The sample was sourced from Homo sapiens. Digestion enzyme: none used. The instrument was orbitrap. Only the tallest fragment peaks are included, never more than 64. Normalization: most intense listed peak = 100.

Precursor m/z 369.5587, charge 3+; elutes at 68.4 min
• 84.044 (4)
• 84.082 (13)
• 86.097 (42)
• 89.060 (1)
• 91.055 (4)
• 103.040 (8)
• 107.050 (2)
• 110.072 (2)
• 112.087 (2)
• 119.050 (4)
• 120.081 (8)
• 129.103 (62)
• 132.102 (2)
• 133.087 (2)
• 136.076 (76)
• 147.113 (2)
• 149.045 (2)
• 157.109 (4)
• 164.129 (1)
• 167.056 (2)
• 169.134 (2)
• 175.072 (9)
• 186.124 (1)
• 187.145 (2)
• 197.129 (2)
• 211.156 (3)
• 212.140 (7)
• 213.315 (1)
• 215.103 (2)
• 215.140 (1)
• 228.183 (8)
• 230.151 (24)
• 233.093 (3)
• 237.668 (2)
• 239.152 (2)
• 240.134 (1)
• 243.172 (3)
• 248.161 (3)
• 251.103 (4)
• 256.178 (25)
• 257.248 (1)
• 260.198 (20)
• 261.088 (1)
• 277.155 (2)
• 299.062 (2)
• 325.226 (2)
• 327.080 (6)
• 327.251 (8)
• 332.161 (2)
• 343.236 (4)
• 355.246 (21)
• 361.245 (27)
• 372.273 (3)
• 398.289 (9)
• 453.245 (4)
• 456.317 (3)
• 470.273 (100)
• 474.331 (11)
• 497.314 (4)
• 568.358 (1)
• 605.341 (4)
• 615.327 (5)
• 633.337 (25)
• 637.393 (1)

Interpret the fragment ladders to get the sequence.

The precursor at m/z 369.5587, charge 3+, has a neutral mass of 1105.654 Da.

y-ion series, C-terminus onward, starting at 19.018 (water plus a proton):
y1 132.102: +113.084 = L/I
y2 260.198: +128.096 = K
y3 361.245: +101.047 = T
y4 474.331: +113.086 = L/I
y5 637.393: +163.062 = Y
Taking the last y ion from MH+ leaves 469.27 = a gap (residues unknown)

For the b series, read from the N-terminus and start from a proton (1.007):
b2 256.178: +255.171 = maybe R + V; order not shown
b3 355.246: +99.068 = V
b4 470.273: +115.027 = D
b5 633.337: +163.064 = Y

Combined: [255.171 Da]VDYLTKL. These steps give only the mass of each gap. L stands for leucine or isoleucine, which have the same mass.

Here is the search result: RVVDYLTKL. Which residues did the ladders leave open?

The gap of 255.171 is RV, calculated 255.170.
Peptide mass: 1105.650 Da (calculated).

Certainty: 99%
Ion assignments: 132.102 = y_1, 260.198 = y_2, 361.245 = y_3, 474.331 = y_4, 237.668 = y_4²⁺, 637.393 = y_5, 256.178 = b_2, 355.246 = b_3, 470.273 = b_4, 633.337 = b_5, 243.172 = y_2-NH3, 343.236 = y_3-H2O, 456.317 = y_4-H2O, 239.152 = b_2-NH3, 453.245 = b_4-NH3, 615.327 = b_5-H2O, 228.183 = a_2, 327.251 = a_3, 605.341 = a_5, 187.145 = int. LT-CO, 197.129 = int. LT-H2O, 212.140 = int. TK-H2O, 215.103 = int. VD, 215.140 = int. LT, 230.151 = int. TK, 277.155 = int. YL, 84.082 = imm K-NH3, 86.097 = imm L/I, 112.087 = imm R-NH3, 136.076 = imm Y